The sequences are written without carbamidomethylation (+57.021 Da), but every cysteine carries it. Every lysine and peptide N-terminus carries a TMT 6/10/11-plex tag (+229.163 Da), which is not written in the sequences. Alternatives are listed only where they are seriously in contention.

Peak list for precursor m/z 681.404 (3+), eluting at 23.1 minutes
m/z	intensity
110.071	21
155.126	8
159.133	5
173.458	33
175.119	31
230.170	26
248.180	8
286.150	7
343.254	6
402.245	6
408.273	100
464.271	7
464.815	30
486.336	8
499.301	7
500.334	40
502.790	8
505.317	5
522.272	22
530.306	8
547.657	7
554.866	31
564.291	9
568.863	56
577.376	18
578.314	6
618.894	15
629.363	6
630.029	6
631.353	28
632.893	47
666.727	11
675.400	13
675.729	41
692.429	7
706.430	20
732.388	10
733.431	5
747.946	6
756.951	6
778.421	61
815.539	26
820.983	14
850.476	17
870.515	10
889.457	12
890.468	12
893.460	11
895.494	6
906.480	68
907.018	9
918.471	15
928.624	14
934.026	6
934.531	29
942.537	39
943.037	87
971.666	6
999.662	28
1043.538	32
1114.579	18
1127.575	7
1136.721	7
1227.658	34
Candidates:
1. IKDLAHQFTQVQR	0.99
Modified residues: only the fixed ones
Elemental formula: C86[13C]8H154N24[15N]2O24
Theoretical neutral mass: 2041.1838 Da
Matched intensity: 67%
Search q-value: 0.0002
From protein: ADP-ribosyl cyclase/cyclic ADP-ribose hydrolase 1 (CD38, P28907)
Location: 128-140
Species: Homo sapiens
Peak labels: {"immonium H": 110.071, "y(1)": 175.119, "tag ion": 230.170, "y(2)-NH3": 286.150, "b(1)": 343.254, "y(3)": 402.245, "b(3)++": 408.273, "b(4)++": 464.815, "b(5)++": 500.334, "y(8)++": 522.272, "y(4)": 530.306, "b(6)++": 568.863, "y(5)": 631.353, "b(7)++": 632.893, "parent-H2O+++": 675.400, "parent-NH3+++": 675.729, "b(8)++": 706.430, "b(9)-H2O++": 747.946, "b(9)++": 756.951, "y(6)": 778.421, "b(3)": 815.539, "b(10)++": 820.983, "y(12)++": 850.476, "b(11)++": 870.515, "y(7)-NH3": 889.457, "y(7)-NH3 iso1": 890.468, "y(7)": 906.480, "b(4)": 928.624, "a(5)": 971.666, "b(5)": 999.662, "y(8)": 1043.538, "y(9)": 1114.579, "b(6)": 1136.721, "y(10)": 1227.658}

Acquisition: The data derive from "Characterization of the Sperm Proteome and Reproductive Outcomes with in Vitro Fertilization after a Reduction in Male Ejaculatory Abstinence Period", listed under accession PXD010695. Sample species: Homo sapiens. The sample: material: sperm from semen; clinical group: normal. Protein cleavage by trypsin. The instrument was Orbitrap Fusion, and the fragmentation method was HCD.